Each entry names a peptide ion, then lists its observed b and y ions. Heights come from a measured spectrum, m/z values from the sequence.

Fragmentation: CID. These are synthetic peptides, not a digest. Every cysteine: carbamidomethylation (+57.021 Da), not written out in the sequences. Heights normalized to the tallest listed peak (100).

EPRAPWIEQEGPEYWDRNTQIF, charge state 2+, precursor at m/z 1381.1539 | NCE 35
407.229 -- 1 <y3>, 454.241 -- 1 <b4>, 508.277 -- 1 <y4>, 551.294 -- 1 <b5>, 622.320 -- 1 <y5>, 734.846 -- 1 <y11++>, 737.373 -- 2 <b6>, 760.362 -- 2 <b13++>,
763.357 -- 1 <y12++>, 778.421 -- 100 <y6>, 850.457 -- 11 <b7>, 893.448 -- 3 <y7>, 956.429 -- 1 <y15++>, 979.500 -- 12 <b8>, 992.447 -- 1 <b16++>, 1012.971 -- 1 <y16++>,
1070.498 -- 6 <b17++>, 1079.527 -- 5 <y8>, 1106.011 -- 1 <y17++>, 1107.558 -- 14 <b9>, 1127.519 -- 4 <b18++>, 1178.043 -- 6 <b19++>, 1236.601 -- 18 <b10>, 1242.590 -- 32 <y9>,
1268.106 -- 68 <y20++>, 1293.622 -- 4 <b11>, 1298.614 -- 19 <b21++>, 1390.675 -- 5 <b12>, 1468.686 -- 4 <y11>, 1519.718 -- 8 <b13>, 1525.707 -- 53 <y12>, 1654.750 -- 2 <y13>,
1682.781 -- 1 <b14>, 1782.808 -- 11 <y14>, 1868.860 -- 1 <b15>, 1911.851 -- 2 <y15>, 1983.887 -- 18 <b16>

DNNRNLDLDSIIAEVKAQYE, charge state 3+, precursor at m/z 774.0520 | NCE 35
230.077 -- 1 <b2>, 307.636 -- 1 <b5++>, 311.124 -- 19 <y2>, 319.661 -- 1 <y5++>, 344.120 -- 1 <b3>, 364.178 -- 1 <b6++>, 369.195 -- 1 <y6++>, 439.182 -- 2 <y3>,
469.235 -- 1 <y8++>, 478.233 -- 1 <b8++>, 500.221 -- 1 <b4>, 510.219 -- 7 <y4>, 525.777 -- 4 <y9++>, 535.747 -- 1 <b9++>, 579.263 -- 6 <b10++>, 582.319 -- 1 <y10++>,
614.264 -- 2 <b5>, 635.805 -- 11 <b11++>, 638.314 -- 22 <y5>, 683.348 -- 5 <y12++>, 692.347 -- 20 <b12++>, 727.865 -- 18 <b13++>, 737.383 -- 18 <y6>, 739.891 -- 3 <y13++>,
792.387 -- 15 <b14++>, 797.404 -- 1 <y14++>, 841.921 -- 24 <b15++>, 842.375 -- 24 <b7>, 866.425 -- 23 <y7>, 905.968 -- 12 <b16++>, 937.463 -- 26 <y8>, 941.487 -- 9 <b17++>,
955.459 -- 3 <b8>, 989.018 -- 1 <y17++>, 1005.516 -- 100 <b18++>, 1046.039 -- 2 <y18++>, 1050.547 -- 15 <y9>, 1070.486 -- 3 <b9>, 1087.048 -- 56 <b19++>, 1157.518 -- 2 <b10>,
1163.631 -- 1 <y10>, 1250.663 -- 1 <y11>, 1270.602 -- 8 <b11>, 1365.690 -- 1 <y12>, 1383.686 -- 2 <b12>, 1454.723 -- 1 <b13>, 1478.774 -- 1 <y13>, 1583.766 -- 1 <b14>,
1682.834 -- 2 <b15>

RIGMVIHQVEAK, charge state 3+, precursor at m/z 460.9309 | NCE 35
147.113 -- 3 <y1>, 174.100 -- 1 <y3++>, 218.150 -- 30 <y2>, 270.192 -- 1 <b2>, 279.165 -- 1 <b5++>, 327.214 -- 2 <b3>, 335.707 -- 1 <b6++>, 347.193 -- 2 <y3>,
356.193 -- 13 <y6++>, 404.237 -- 14 <b7++>, 412.735 -- 10 <y7++>, 446.261 -- 15 <y4>, 468.266 -- 13 <b8++>, 517.800 -- 5 <b9++>, 556.300 -- 3 <y10++>, 557.323 -- 19 <b5>,
574.320 -- 20 <y5>, 582.321 -- 100 <b10++>, 612.842 -- 51 <y11++>, 617.840 -- 19 <b11++>, 670.407 -- 19 <b6>, 711.378 -- 9 <y6>, 807.466 -- 6 <b7>, 824.462 -- 1 <y7>,
923.531 -- 1 <y8>, 935.524 -- 1 <b8>

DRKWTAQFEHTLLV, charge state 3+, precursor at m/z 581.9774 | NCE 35
231.170 -- 9 <y2>, 272.135 -- 1 <b2>, 291.684 -- 1 <y5++>, 293.658 -- 1 <b4++>, 344.182 -- 1 <b5++>, 344.254 -- 1 <y3>, 356.205 -- 1 <y6++>, 379.701 -- 1 <b6++>,
400.230 -- 1 <b3>, 429.740 -- 1 <y7++>, 443.730 -- 1 <b7++>, 445.302 -- 1 <y4>, 493.769 -- 2 <y8++>, 517.264 -- 2 <b8++>, 581.786 -- 1 <b9++>, 582.361 -- 1 <y5>,
586.310 -- 1 <b4>, 650.315 -- 7 <b10++>, 672.851 -- 1 <y11++>, 687.357 -- 1 <b5>, 700.839 -- 12 <b11++>, 711.404 -- 1 <y6>, 736.898 -- 2 <y12++>, 757.381 -- 100 <b12++>,
758.394 -- 14 <b6>, 813.923 -- 29 <b13++>, 858.472 -- 1 <y7>, 886.453 -- 1 <b7>, 986.531 -- 1 <y8>, 1033.521 -- 1 <b8>, 1057.568 -- 1 <y9>, 1158.615 -- 1 <y10>,
1162.564 -- 1 <b9>

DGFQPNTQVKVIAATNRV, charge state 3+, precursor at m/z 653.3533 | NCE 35
245.143 -- 1 <y4++>, 274.187 -- 4 <y2>, 316.180 -- 1 <y6++>, 320.124 -- 13 <b3>, 372.722 -- 2 <y7++>, 388.230 -- 5 <y3>, 422.256 -- 1 <y8++>, 448.183 -- 13 <b4>,
486.303 -- 4 <y9++>, 489.278 -- 13 <y4>, 545.235 -- 2 <b5>, 558.278 -- 4 <b10++>, 560.315 -- 21 <y5>, 599.867 -- 7 <y11++>, 607.812 -- 17 <b11++>, 631.352 -- 38 <y6>,
659.278 -- 1 <b6>, 664.354 -- 15 <b12++>, 699.872 -- 20 <b13++>, 707.412 -- 3 <y13++>, 735.391 -- 13 <b14++>, 744.436 -- 10 <y7>, 755.939 -- 100 <y14++>, 760.326 -- 1 <b7>,
785.915 -- 4 <b15++>, 819.968 -- 26 <y15++>, 842.936 -- 1 <b16++>, 843.505 -- 3 <y8>, 888.385 -- 1 <b8>, 893.502 -- 1 <y16++>, 920.987 -- 4 <b17++>, 971.600 -- 1 <y9>,
987.453 -- 4 <b9>, 1070.668 -- 1 <y10>, 1115.548 -- 1 <b10>, 1198.727 -- 1 <y11>, 1214.616 -- 2 <b11>, 1299.774 -- 1 <y12>, 1327.700 -- 1 <b12>

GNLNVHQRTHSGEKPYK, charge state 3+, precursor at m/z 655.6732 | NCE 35
268.166 -- 4 <y4++>, 285.156 -- 5 <b3>, 310.176 -- 6 <y2>, 318.167 -- 2 <b6++>, 382.196 -- 7 <b7++>, 399.199 -- 5 <b4>, 407.229 -- 20 <y3>, 460.246 -- 4 <b8++>,
473.243 -- 8 <y8++>, 498.267 -- 12 <b5>, 510.770 -- 16 <b9++>, 535.324 -- 29 <y4>, 579.300 -- 35 <b10++>, 601.817 -- 100 <y10++>, 635.326 -- 56 <b6>, 651.327 -- 1 <b12++>,
664.366 -- 7 <y5>, 665.847 -- 5 <y11++>, 715.848 -- 42 <b13++>, 721.388 -- 12 <y6>, 734.376 -- 45 <y12++>, 763.385 -- 19 <b7>, 779.895 -- 49 <b14++>, 783.910 -- 14 <y13++>,
808.420 -- 23 <y7>, 828.422 -- 11 <b15++>, 840.932 -- 42 <y14++>, 897.474 -- 11 <y15++>, 909.953 -- 84 <b16++>, 919.486 -- 12 <b8>, 945.479 -- 6 <y8>, 954.495 -- 4 <y16++>,
1020.533 -- 10 <b9>, 1046.526 -- 2 <y9>, 1157.592 -- 5 <b10>, 1430.688 -- 1 <b13>

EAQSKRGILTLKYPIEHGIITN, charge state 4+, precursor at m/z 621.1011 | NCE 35
201.087 -- 1 <b2>, 234.108 -- 39 <y2>, 234.129 -- 39 <b6+++>, 328.526 -- 1 <b9+++>, 329.146 -- 4 <b3>, 347.193 -- 11 <y3>, 350.690 -- 1 <b6++>, 379.201 -- 1 <b7++>,
392.203 -- 1 <y7++>, 416.178 -- 1 <b4>, 428.903 -- 1 <y11+++>, 448.745 -- 1 <y8++>, 460.277 -- 1 <y4>, 466.598 -- 1 <y12+++>, 492.285 -- 5 <b9++>, 497.272 -- 33 <y9++>,
500.280 -- 1 <y13+++>, 517.298 -- 3 <y5>, 529.307 -- 4 <b14+++>, 537.975 -- 1 <y14+++>, 542.809 -- 3 <b10++>, 544.273 -- 1 <b5>, 567.002 -- 9 <b15+++>, 594.677 -- 2 <y16+++>,
599.351 -- 7 <b11++>, 610.016 -- 3 <b16+++>, 646.711 -- 3 <y17+++>, 654.357 -- 16 <y6>, 663.399 -- 49 <b12++>, 674.709 -- 40 <b18+++>, 689.409 -- 2 <y18+++>, 699.393 -- 2 <y12++>,
749.917 -- 4 <y13++>, 757.395 -- 4 <b7>, 761.106 -- 14 <y20+++>, 783.400 -- 100 <y7>, 783.781 -- 100 <b21+++>, 806.459 -- 5 <y14++>, 849.999 -- 2 <b15++>, 870.479 -- 1 <b8>,
891.512 -- 2 <y16++>, 896.484 -- 1 <y8>, 914.520 -- 7 <b16++>, 969.562 -- 1 <y17++>, 983.049 -- 3 <b17++>, 983.563 -- 5 <b9>, 993.536 -- 8 <y9>, 1011.560 -- 2 <b18++>,
1033.610 -- 1 <y18++>, 1068.102 -- 5 <b19++>, 1077.126 -- 1 <y19++>, 1084.611 -- 1 <b10>, 1124.644 -- 1 <b20++>, 1156.600 -- 1 <y10>, 1197.695 -- 1 <b11>, 1284.695 -- 1 <y11>,
1325.790 -- 1 <b12>

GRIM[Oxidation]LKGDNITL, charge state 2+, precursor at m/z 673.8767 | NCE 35
214.130 -- 5 <b2>, 233.150 -- 11 <y2>, 327.214 -- 5 <b3>, 346.234 -- 3 <y3>, 358.218 -- 3 <b6++>, 386.729 -- 2 <b7++>, 437.256 -- 2 <y8++>, 444.242 -- 18 <b8++>,
460.277 -- 13 <y4>, 474.249 -- 40 <b4>, 501.263 -- 31 <b9++>, 557.805 -- 98 <b10++>, 567.315 -- 15 <y10++>, 575.304 -- 2 <y5>, 587.333 -- 61 <b5>, 608.329 -- 100 <b11++>,
632.325 -- 4 <y6>, 645.366 -- 5 <y11++>, 715.428 -- 56 <b6>, 760.420 -- 12 <y7>, 772.450 -- 9 <b7>, 873.504 -- 10 <y8>, 887.477 -- 48 <b8>, 1001.520 -- 10 <b9>,
1020.539 -- 2 <y9>, 1114.604 -- 13 <b10>, 1133.623 -- 4 <y10>, 1215.651 -- 1 <b11>